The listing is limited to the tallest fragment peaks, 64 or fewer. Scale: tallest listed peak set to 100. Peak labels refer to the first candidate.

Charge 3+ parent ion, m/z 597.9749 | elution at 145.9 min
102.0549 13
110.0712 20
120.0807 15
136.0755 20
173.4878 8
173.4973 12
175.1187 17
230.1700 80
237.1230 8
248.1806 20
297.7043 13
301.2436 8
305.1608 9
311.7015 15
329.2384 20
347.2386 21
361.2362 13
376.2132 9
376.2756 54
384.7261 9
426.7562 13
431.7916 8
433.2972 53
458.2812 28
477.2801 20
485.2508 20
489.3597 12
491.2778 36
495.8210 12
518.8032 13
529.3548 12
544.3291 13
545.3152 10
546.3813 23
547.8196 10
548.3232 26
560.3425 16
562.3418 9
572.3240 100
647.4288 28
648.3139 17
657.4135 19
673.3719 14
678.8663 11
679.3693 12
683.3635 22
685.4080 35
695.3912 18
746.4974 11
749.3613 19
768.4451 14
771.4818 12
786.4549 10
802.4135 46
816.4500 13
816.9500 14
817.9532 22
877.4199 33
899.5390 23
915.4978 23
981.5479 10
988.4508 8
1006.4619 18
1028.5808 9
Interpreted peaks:
175.1187 y1 +R
485.2508 y3 +YF
648.3139 y4 +Y
749.3613 y5 +T
877.4199 y7 +GA
1006.4619 y8 +E
329.2384 b1 +[+229.1629]-V
458.2812 b2 +E
572.3240 b3 +N
685.4080 b4 +L
786.4549 b5 +T
915.4978 b6 +E
305.1608 y2-NH3
988.4508 y8-H2O
768.4451 b5-H2O
301.2436 a1
544.3291 a3
657.4135 a4
102.0549 Imm-E
120.0807 Imm-F
136.0755 Imm-Y
230.1700 tag ion
Sequence: [+229.1629]-VENLTEGATYYFR
Certainty: confident, 99%
Not ruled out: n/a
Mods: a TMT 6/10/11-plex tag on the N-terminus | Chemical formula: C79[13C]4H123N18[15N]O25 | Matched intensity: 42% | Measured neutral mass: 1790.903 Da | Residues the ladder does not order: G7-A8, Y11-F12

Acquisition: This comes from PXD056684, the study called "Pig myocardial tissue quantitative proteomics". Species of origin: Sus scrofa domesticus. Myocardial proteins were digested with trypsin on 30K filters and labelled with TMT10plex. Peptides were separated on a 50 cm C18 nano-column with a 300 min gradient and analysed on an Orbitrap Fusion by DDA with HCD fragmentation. Conditions of this sample: strain: Large White; material: myocardial tissue. Digestion was done with trypsin. Instrument and fragmentation method: Orbitrap Fusion, HCD.